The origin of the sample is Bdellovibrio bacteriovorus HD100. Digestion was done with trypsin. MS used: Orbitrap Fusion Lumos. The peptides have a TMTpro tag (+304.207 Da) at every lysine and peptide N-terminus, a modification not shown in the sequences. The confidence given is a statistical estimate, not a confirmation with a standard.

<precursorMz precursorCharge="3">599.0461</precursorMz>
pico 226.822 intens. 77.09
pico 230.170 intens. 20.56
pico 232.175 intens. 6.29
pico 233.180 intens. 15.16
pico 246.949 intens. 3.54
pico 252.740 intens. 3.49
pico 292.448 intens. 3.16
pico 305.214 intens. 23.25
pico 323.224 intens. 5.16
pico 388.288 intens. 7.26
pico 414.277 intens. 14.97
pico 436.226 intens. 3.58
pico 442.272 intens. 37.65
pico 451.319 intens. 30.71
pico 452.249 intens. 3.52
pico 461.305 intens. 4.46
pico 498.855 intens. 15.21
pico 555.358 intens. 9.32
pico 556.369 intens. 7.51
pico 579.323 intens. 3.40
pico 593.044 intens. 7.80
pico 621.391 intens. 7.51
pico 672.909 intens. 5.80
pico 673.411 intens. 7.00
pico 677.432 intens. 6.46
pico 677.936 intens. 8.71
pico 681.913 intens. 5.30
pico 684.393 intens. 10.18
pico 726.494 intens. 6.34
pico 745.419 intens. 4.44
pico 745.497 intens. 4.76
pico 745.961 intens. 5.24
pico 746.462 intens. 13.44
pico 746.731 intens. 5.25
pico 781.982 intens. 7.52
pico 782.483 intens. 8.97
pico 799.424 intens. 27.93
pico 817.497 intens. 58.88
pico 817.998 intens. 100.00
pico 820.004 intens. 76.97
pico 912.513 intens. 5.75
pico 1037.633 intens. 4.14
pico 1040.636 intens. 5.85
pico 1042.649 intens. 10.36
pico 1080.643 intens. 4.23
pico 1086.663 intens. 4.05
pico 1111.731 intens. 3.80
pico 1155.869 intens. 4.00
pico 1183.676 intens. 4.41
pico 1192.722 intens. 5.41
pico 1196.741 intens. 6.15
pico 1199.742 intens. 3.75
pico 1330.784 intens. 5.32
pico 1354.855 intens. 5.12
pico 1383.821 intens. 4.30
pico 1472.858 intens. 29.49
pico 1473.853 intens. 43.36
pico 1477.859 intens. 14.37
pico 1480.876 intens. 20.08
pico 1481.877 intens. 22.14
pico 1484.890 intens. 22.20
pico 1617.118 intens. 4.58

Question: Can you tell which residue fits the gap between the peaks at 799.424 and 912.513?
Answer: A difference of 113.089 is observed; it matches leucine or isoleucine (L/I), residue mass 113.084.

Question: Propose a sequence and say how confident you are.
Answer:
  HLEDLKK, probability 0.99

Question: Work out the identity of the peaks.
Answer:
305.214	tag ion
414.277	a1
442.272	b1
451.319	y1
498.855	y3++
555.358	b2
556.369	y4++
593.044	precursor-H2O+++
672.909	b6++
673.411	b6++ iso1
677.432	y6++
677.936	y6++ iso1
684.393	b3
799.424	b4
912.513	b5
1111.731	y4